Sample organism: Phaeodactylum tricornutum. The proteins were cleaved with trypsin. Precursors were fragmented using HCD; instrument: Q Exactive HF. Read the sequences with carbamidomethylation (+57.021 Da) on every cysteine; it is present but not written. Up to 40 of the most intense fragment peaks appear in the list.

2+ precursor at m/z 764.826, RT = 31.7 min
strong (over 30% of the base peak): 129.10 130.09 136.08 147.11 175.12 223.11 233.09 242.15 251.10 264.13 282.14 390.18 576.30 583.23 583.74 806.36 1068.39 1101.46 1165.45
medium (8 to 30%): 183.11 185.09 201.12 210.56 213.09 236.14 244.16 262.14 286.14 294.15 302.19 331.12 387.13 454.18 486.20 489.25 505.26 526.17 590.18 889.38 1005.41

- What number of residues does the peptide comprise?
  The peptide has 14 residues.

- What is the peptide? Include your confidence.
  YSLPDM[Oxidation]DDAGSVDK
ID confidence: confident
Competing matches: -

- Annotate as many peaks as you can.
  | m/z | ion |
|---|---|
| 136.08 | imm Y |
| 129.10 | y1-H2O |
| 583.74 | y11(2+) 13C |
| 233.09 | b2-H2O |
| 147.11 | y1 |
| 583.23 | y11(2+) |
| 251.10 | b2 |
| 223.11 | a2 |
| 1165.45 | y11 |
| 576.30 | y6 |
| 806.36 | y8 |
| 130.09 | y1-NH3 |
| 1068.39 | y10 |
| 262.14 | y2 |
| 590.18 | internal-PDM[Oxidation]DD |
| 213.09 | internal-PD |
| 505.26 | y5 |
| 185.09 | internal-PD-CO |
| 201.12 | internal-SL |
| 331.12 | internal-DAGS |
| 183.11 | internal-SL-H2O |